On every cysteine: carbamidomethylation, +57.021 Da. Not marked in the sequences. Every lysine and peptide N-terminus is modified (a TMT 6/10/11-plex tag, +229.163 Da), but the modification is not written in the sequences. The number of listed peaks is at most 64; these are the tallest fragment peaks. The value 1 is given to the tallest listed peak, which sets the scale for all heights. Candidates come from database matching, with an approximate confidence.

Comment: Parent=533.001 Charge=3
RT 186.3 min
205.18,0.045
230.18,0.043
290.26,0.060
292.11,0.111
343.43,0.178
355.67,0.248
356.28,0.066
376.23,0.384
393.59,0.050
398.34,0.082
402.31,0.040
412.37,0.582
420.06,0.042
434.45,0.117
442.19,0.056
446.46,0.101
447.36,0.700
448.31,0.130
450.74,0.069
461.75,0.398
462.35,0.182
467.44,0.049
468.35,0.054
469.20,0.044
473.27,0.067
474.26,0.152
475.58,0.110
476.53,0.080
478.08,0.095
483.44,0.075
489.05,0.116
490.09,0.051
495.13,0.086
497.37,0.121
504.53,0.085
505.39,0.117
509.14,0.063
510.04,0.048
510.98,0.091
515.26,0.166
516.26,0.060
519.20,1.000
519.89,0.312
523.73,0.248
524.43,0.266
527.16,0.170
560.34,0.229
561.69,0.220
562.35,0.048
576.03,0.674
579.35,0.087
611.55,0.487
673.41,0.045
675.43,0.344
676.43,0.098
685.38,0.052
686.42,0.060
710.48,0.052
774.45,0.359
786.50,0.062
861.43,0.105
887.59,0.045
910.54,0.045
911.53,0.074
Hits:
#1 VLHMLVDLAK | 99%
Molecular formula: C68[13C]8H131N15[15N]2O17S
Monoisotopic mass: 1595.9839 Da
Share of listed intensity explained: 58%
From protein: Glucose-6-phosphate isomerase (Gpi, Q6P6V0)
Position in protein: 64-73
Taxon: Rattus norvegicus
Precursor neutral mass: 1595.981 Da
Explained peaks:
  376.23 y1 +K
  447.36 y2 +A
  560.34 y3 +L
  675.43 y4 +D
  774.45 y5 +V
  887.59 y6 +L
  442.19 b2 +VL
  579.35 b3 +H
  290.26 b3^2
  710.48 b4 +M
  355.67 b4^2
  412.37 b5^2 +L
  461.75 b6^2 +V
  519.20 b7^2 +D
  576.03 b8^2 +L
  611.55 b9^2 +A
  527.16 parent-18^3
  448.31 y2+i
  676.43 y4+i

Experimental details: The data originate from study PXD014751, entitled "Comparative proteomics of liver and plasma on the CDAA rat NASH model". The sample originates from Rattus norvegicus. For digestion, trypsin was used. The spectra come from Orbitrap Fusion Lumos, and fragmentation was by CID. Fragment masses are of low resolution, good to about 0.5 m/z.